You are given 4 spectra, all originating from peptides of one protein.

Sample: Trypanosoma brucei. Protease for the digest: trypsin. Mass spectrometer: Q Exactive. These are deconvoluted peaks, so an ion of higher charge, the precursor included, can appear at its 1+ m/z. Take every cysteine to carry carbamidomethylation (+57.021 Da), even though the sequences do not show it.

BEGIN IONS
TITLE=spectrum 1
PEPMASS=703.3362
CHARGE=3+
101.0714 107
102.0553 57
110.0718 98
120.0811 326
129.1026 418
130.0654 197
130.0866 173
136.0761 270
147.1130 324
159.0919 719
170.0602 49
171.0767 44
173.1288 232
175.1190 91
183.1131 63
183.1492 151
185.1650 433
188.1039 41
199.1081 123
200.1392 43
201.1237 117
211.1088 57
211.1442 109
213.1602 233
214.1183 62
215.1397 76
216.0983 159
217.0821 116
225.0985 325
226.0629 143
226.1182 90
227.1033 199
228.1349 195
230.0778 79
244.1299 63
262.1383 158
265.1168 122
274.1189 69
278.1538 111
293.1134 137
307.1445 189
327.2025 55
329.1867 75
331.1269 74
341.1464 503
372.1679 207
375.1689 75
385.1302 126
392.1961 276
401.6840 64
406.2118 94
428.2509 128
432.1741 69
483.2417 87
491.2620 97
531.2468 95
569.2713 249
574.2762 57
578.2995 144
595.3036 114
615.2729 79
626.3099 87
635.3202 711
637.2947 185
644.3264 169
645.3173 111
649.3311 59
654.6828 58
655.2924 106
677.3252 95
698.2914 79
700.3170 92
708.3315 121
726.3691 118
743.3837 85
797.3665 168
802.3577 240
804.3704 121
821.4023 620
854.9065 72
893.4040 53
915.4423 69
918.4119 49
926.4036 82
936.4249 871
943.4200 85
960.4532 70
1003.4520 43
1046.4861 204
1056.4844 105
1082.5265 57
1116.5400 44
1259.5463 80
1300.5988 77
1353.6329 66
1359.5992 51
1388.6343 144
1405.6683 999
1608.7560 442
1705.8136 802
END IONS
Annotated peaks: 147.1130 (y1); 278.1538 (y2); 392.1961 (y3); 491.2620 (y4); 578.2995 (y5); 635.3202 (y6); 821.4023 (y7); 936.4249 (y8); 213.1602 (b2); 327.2025 (b3); 428.2509 (b4); 644.3264 (b6); 129.1026 (y1-H2O); 130.0866 (y1-NH3); 375.1689 (y3-NH3); 804.3704 (y7-NH3); 918.4119 (y8-H2O); 626.3099 (b6-H2O); 726.3691 (b7-NH3); 1056.4844 (b10-NH3); 185.1650 (a2); 226.1182 (internal GSV-H2O); 244.1299 (internal GSV); 331.1269 (internal TDN); 432.1741 (internal NTTD); 159.0919 (Imm-W)
Leading candidate: IVNTTDVTDNVDWGSVNMK (99%)

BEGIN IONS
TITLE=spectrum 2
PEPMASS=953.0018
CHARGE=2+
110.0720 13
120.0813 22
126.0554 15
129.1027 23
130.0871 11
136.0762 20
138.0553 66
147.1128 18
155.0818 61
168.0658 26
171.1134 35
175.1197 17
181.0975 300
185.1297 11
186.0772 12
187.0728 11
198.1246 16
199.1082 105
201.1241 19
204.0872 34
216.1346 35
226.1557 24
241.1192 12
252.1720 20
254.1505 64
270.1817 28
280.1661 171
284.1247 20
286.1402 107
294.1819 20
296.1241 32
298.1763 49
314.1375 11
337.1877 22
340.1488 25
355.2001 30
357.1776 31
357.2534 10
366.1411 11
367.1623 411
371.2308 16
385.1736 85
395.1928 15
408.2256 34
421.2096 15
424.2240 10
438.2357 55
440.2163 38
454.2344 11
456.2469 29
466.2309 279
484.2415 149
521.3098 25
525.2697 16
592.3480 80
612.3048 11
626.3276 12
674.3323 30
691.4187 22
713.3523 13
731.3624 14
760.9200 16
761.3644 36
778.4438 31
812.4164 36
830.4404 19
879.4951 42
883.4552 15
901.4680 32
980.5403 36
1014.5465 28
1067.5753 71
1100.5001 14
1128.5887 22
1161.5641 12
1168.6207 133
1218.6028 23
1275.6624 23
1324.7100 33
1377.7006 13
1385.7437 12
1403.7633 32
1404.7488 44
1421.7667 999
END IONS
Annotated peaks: 147.1128 (y1); 294.1819 (y2); 408.2256 (y3); 521.3098 (y4); 592.3480 (y5); 691.4187 (y6); 778.4438 (y7); 879.4951 (y8); 980.5403 (y9); 1067.5753 (y10); 1168.6207 (y11); 1324.7100 (y13); 1421.7667 (y14); 760.9200 (y15++); 187.0728 (b2); 284.1247 (b3); 385.1736 (b4); 484.2415 (b5); 129.1027 (y1-H2O); 130.0871 (y1-NH3); 1403.7633 (y14-H2O); 1404.7488 (y14-NH3); 367.1623 (b4-H2O); 466.2309 (b5-H2O); 357.1776 (a4); 456.2469 (a5); 155.0818 (internal PG); 171.1134 (internal VA); 181.0975 (internal PT-H2O); 185.1297 (internal AL); 199.1082 (internal PT); 201.1241 (internal TV); 254.1505 (internal VPG); 280.1661 (internal PTV-H2O); 296.1241 (internal DPT-H2O); 298.1763 (internal PTV); 314.1375 (internal DPT); 355.2001 (internal TVPG); 371.2308 (internal SVAL); 120.0813 (Imm-F)
Leading candidate: ADPTVPGVTSTTSVALNFK (99%)

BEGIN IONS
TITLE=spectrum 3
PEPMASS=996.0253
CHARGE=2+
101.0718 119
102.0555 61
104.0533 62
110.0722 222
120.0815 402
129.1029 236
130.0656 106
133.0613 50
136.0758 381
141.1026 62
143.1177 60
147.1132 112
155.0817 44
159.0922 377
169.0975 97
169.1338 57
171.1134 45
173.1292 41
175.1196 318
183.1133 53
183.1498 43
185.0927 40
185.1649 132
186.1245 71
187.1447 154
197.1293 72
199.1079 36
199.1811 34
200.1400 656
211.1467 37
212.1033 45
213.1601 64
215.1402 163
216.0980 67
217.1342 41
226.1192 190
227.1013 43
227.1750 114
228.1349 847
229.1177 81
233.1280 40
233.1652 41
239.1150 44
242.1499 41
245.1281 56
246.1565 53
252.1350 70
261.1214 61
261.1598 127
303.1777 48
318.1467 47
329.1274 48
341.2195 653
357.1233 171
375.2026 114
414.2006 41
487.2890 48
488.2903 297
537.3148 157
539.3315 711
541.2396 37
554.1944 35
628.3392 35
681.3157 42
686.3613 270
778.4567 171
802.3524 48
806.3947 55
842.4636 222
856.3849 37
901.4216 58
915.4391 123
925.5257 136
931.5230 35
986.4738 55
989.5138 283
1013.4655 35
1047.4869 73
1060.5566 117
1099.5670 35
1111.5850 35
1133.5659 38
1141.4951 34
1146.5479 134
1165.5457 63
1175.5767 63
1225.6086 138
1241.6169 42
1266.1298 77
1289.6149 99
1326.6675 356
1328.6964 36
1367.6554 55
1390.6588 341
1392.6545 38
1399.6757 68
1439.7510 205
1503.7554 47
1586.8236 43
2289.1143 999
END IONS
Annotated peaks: 175.1196 (y1); 246.1565 (y2); 539.3315 (y5); 686.3613 (y6); 842.4636 (y8); 989.5138 (y9); 1060.5566 (y10); 1175.5767 (y11); 1289.6149 (y12); 1390.6588 (y13); 1503.7554 (y14); 228.1349 (b2); 341.2195 (b3); 488.2903 (b4); 778.4567 (y8-CH4SO); 925.5257 (y9-CH4SO); 1111.5850 (y11-CH4SO); 1586.8236 (y15-CH4SO); 200.1400 (a2); 143.1177 (internal VA-CO); 169.1338 (internal PV-CO); 171.1134 (internal VA); 187.1447 (internal LT-CO); 197.1293 (internal PV); 199.1811 (internal II-CO); 215.1402 (internal LT); 216.0980 (internal TN); 227.1750 (internal II); 233.1652 (internal IF-CO); 261.1598 (internal IF); 375.2026 (internal AFGV); 104.0533 (Imm-M); 120.0815 (Imm-F)
Leading candidate: NIIFLTNDAFGVM[+15.9949]PPVAR (99%)

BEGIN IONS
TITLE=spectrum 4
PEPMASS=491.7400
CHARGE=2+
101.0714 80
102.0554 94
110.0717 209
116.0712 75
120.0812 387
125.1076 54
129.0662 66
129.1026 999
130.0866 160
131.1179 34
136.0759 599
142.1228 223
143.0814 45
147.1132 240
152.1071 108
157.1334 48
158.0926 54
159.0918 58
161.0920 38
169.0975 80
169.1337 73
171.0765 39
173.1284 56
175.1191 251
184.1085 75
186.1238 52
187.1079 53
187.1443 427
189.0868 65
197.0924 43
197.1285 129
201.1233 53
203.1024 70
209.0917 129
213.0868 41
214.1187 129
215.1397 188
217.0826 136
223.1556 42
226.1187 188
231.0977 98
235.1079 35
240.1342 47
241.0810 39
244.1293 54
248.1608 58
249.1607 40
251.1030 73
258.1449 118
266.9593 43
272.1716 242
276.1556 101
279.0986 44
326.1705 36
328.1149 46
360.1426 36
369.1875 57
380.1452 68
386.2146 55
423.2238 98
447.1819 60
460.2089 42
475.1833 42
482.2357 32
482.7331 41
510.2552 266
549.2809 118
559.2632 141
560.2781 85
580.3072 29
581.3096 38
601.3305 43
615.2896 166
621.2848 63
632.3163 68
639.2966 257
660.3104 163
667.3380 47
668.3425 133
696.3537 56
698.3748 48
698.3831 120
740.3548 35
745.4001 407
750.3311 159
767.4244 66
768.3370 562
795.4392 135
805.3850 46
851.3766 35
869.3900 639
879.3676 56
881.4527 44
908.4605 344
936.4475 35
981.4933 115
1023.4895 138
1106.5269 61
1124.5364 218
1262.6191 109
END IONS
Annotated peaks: 147.1132 (y1); 276.1556 (y2); 423.2238 (y3); 510.2552 (y4); 639.2966 (y5); 768.3370 (y6); 869.3900 (y7); 215.1397 (b2); 129.1026 (y1-H2O); 130.0866 (y1-NH3); 258.1449 (y2-H2O); 621.2848 (y5-H2O); 750.3311 (y6-H2O); 851.3766 (y7-H2O); 197.1285 (b2-H2O); 326.1705 (b3-H2O); 187.1443 (a2); 482.7331 (prec-H2O++); 360.1426 (internal TEE); 102.0554 (Imm-E); 120.0812 (Imm-F)
Leading candidate: LTEESFEK (99%)

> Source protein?
Phosphoenolpyruvate carboxykinase (ATP), glycosomal (P13735).

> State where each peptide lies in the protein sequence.
IVNTTDVTDNVDWGSVNMK (50-68), LTEESFEK (69-76), ADPTVPGVTSTTSVALNFK (151-169), NIIFLTNDAFGVMPPVAR (329-346).

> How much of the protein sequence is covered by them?
Together they cover 64 out of 472 residues (14%).